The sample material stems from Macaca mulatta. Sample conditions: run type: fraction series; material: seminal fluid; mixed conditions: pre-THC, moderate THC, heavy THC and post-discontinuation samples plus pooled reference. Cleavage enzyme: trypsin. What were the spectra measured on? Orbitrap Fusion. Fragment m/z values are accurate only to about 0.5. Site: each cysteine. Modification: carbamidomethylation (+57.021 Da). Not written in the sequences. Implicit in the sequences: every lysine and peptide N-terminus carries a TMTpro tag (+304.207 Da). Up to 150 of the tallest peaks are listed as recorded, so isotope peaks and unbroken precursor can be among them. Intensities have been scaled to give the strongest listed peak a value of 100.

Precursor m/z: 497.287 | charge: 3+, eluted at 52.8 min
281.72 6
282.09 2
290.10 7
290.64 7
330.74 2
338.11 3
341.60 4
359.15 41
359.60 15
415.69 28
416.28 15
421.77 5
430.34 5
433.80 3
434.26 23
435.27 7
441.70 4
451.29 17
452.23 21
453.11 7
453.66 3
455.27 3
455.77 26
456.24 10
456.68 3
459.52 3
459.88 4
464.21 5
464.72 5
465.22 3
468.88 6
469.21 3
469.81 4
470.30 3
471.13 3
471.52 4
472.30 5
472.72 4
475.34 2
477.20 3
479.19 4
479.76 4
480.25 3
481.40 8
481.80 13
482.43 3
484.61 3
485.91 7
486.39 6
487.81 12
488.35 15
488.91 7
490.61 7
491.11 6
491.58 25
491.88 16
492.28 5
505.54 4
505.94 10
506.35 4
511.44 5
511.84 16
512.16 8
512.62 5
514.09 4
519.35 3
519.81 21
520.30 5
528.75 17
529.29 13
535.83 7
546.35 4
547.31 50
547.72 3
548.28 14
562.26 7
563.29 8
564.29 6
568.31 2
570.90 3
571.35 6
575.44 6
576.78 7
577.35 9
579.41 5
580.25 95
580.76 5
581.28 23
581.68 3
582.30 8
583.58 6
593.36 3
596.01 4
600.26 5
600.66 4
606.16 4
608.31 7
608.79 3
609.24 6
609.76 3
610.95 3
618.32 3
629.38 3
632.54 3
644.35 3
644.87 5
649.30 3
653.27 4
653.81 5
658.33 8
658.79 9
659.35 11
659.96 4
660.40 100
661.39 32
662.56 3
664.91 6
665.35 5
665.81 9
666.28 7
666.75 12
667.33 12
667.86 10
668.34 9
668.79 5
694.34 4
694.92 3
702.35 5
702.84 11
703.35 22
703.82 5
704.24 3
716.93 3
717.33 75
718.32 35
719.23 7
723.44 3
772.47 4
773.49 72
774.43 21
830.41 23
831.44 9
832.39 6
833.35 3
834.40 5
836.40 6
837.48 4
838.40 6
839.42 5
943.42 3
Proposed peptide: EIIIHQNYR - 0.99
Modified residues: only the fixed ones; Calculated monoisotopic mass: 1488.8374 Da; Explained intensity: 49%; Bond coverage: 6 of 8; Residues whose order the peaks leave open: N7-R9
Annotation:
359.15: y5 2+
415.69: y6 2+
434.26: b1
435.27: b1 iso1
452.23: y3
453.11: y3 iso1
455.77: b5 2+
491.58: parent-H2O 3+
519.81: b6 2+
528.75: y8 2+
547.31: b2
563.29: y4-NH3
580.25: y4
660.40: b3
661.39: b3 iso1
717.33: y5
718.32: y5 iso1
773.49: b4
774.43: b4 iso1
830.41: y6
831.44: y6 iso1